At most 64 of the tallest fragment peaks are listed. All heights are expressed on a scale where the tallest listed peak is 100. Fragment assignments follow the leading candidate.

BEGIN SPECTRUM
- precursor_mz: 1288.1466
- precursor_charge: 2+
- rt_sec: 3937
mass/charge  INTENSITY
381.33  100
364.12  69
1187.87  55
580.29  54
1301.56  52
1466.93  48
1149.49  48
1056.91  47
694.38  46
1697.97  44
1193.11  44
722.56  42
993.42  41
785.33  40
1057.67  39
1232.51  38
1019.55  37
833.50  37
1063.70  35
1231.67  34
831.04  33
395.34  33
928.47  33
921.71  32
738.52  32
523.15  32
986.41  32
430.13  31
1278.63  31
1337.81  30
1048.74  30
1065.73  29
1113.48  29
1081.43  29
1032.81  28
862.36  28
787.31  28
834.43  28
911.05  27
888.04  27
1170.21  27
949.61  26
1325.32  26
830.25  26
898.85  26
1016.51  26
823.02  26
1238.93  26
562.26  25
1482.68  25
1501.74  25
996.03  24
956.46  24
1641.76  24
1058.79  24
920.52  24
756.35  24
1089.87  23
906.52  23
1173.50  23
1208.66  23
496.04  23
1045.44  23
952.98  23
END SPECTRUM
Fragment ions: y3 +PHK (381.33); y6 +VTL (694.38); y8 +LV (906.52); y11 +NST (1208.66); y12 +E (1337.81); y15 +TMQ (1697.97); y17++ +C[+57.0215]Q (993.42); b3 +AYE (364.12); a5 (562.26); a14 (1641.76)
Leading candidate: AYEIIC[+57.0215]QTMQENSTLVVTLPHK (confidence 90%)
Modifications: carbamidomethylation on C6 | Error: -1.4 ppm | Share of listed intensity explained: 20% | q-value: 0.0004 | Protein: Urocanate hydratase (UROC1, Q96N76) | Residues: 642-663 | Residues the ladder does not order: A1-E3, C6-Q7, T8-Q10, N12-T14, L15-V16, V17-L19, P20-K22

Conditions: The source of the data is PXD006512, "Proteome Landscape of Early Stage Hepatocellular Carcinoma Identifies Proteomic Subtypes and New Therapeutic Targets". Sample origin: Homo sapiens. Digestion of the proteins employed trypsin. For these measurements the instrument was Orbitrap Fusion and fragmentation was done by HCD. Low-resolution MS/MS; allow 0.5 m/z on fragment masses.